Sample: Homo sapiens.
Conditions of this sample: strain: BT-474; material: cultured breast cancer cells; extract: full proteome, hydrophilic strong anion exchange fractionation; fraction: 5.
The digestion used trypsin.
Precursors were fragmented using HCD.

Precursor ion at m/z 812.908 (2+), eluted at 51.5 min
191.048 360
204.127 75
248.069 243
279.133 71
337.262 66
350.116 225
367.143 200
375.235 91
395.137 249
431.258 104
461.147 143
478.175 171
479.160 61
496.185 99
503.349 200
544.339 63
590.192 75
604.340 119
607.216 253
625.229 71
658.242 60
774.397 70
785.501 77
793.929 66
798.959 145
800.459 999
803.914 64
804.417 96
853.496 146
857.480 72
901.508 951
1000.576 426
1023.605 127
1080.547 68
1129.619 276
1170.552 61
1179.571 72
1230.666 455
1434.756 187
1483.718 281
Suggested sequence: [+43.0058]-M[+15.9949]GFTEVTPVTGASLR, probability 0.90
PTMs: carbamylation on the N-terminus and oxidation on M1
Calculated mass: 1623.7927 Da
Explained intensity: 67%
Bonds covered: 9 of 14
Species: Homo sapiens
Stretches of unproven order: P8-V9, T10-A12, S13-R15
Ions assigned: 375.235 y3, 604.340 y6, 800.459 y8, 901.508 y9, 1000.576 y10, 1129.619 y11, 1230.666 y12, 1434.756 y14, 191.048 b1, 248.069 b2, 395.137 b3, 496.185 b4, 625.229 b5, 478.175 b4-H2O, 607.216 b5-H2O, 367.143 a3